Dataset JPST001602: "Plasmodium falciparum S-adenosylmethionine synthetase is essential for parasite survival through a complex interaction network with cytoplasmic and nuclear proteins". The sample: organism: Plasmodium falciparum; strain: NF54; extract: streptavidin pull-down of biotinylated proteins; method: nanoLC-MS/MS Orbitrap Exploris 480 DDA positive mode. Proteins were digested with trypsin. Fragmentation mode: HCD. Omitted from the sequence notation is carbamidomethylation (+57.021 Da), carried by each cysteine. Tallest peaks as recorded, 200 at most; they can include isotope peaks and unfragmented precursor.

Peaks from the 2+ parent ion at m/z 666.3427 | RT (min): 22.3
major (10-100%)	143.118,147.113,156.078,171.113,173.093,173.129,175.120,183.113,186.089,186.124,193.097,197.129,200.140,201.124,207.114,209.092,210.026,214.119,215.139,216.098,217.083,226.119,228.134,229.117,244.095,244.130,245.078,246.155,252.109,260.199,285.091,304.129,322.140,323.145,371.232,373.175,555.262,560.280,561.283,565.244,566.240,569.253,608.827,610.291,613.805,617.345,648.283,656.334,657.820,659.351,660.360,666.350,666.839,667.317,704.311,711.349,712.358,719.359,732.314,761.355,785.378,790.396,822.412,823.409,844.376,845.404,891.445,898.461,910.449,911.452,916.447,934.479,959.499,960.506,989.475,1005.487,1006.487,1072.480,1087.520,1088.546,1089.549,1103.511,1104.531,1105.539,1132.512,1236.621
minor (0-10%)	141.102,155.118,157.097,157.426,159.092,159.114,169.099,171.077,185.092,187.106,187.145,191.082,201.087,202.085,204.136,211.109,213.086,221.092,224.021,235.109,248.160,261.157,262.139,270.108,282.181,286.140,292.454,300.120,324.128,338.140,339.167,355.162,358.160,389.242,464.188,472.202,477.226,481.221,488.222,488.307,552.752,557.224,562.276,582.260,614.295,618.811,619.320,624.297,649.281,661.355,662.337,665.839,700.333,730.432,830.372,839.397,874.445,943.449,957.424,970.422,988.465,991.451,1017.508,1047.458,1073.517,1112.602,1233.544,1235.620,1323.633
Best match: DKENDIEVEIK
Probability: 0.99
PTMs: none; Calculated mass: 1330.6616 Da; Precursor error: +6.9 ppm; Matched intensity: 17%; Bond coverage: 9 of 10; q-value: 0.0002
Matched peaks: 147.113: y1, 1088.546: y9, 260.199: y2, 226.119: b2-H2O, 657.820: prec-NH3²⁺, 1089.549: y9 iso1, 244.130: b2, 959.499: y8, 608.827: y10²⁺, 960.506: y8 iso1, 373.175: b3, 1072.480: b9, 371.232: y3-H2O, 844.376: b7, 617.345: y5, 730.432: y6, 488.307: y4, 358.160: b6²⁺, 355.162: b3-H2O, 943.449: b8, 389.242: y3, 472.202: internal ENDI